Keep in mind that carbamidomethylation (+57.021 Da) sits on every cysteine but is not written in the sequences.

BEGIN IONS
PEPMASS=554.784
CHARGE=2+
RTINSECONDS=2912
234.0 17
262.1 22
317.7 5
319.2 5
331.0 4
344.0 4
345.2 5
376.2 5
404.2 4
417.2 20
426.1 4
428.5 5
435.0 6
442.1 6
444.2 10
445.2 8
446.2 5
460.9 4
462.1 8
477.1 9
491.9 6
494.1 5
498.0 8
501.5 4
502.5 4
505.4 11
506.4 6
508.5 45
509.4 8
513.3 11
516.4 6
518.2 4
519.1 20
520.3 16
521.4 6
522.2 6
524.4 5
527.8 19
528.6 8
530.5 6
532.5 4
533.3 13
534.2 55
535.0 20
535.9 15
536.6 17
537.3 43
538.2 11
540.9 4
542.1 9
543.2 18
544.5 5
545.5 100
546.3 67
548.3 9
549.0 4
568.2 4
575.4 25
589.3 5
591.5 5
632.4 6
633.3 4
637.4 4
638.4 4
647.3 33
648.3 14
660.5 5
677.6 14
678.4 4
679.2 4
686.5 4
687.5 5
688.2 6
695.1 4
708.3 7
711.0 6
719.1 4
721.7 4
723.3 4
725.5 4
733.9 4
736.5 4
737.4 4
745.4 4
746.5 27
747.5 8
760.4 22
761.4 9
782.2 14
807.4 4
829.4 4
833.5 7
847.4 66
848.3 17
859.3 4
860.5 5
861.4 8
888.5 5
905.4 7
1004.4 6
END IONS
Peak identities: 319.2 y3; 376.2 y4; 477.1 y5; 534.2 y6; 647.3 y7; 760.4 y8; 847.4 y9; 262.1 b2; 462.1 b4; 575.4 b5; 632.4 b6; 905.4 b9; 829.4 y9-18; 444.2 b4-18; 234.0 a2; 545.5 parent-18^2; 535.0 y6 M+1; 648.3 y7 M+1; 761.4 y8 M+1; 848.3 y9 M+1
Proposed sequence: NFSLLGTGDGK [0.99]
Elemental formula: C48H77N13O17; Bond coverage: 8 of 10

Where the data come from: Protease for the digest: trypsin. MS2 fragmentation method: CID. Low-resolution MS/MS; allow 0.5 m/z on fragment masses.